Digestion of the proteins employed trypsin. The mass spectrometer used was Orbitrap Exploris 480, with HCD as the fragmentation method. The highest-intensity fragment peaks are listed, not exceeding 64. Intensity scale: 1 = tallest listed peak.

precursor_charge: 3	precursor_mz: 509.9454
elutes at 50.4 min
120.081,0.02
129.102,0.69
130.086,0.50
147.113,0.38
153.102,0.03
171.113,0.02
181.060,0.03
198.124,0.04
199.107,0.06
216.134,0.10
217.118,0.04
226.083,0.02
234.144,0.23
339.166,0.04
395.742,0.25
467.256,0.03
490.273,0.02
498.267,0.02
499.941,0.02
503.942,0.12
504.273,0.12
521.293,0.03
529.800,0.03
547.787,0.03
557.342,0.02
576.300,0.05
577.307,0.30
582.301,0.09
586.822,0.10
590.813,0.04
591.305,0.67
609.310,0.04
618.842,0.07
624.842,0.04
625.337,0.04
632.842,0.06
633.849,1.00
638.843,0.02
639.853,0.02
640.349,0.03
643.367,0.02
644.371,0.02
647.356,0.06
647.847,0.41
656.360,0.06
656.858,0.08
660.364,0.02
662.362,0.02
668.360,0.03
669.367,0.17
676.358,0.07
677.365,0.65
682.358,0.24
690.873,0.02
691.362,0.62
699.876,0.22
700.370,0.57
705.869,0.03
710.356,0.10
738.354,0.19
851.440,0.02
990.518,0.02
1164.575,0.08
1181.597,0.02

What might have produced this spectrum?
[-17.0265]-QNLNRELRSSISK (98%)

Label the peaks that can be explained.
129.102 [y1-H2O], 130.086 [y1-NH3], 147.113 [y1], 216.134 [y2-H2O], 217.118 [y2-NH3], 226.083 [b2], 234.144 [y2], 339.166 [b3], 395.742 [y7++], 503.942 [p-H2O+++], 504.273 [b8++], 521.293 [y5], 529.800 [y9-NH3++], 547.787 [b9++], 582.301 [b10-H2O++], 586.822 [y10-NH3++], 591.305 [b10++], 609.310 [b5], 638.843 [b11-H2O++], 643.367 [y11-NH3++], 647.847 [b11++], 660.364 [y6-NH3], 682.358 [b12-H2O++], 691.362 [b12++], 710.356 [a6], 738.354 [b6], 851.440 [b7], 990.518 [b8-NH3], 1164.575 [b10-NH3], 1181.597 [b10]

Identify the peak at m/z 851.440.
The annotation at m/z 851.440 is b7, which stands for the first 7 residues (QNLNREL), charge 1+.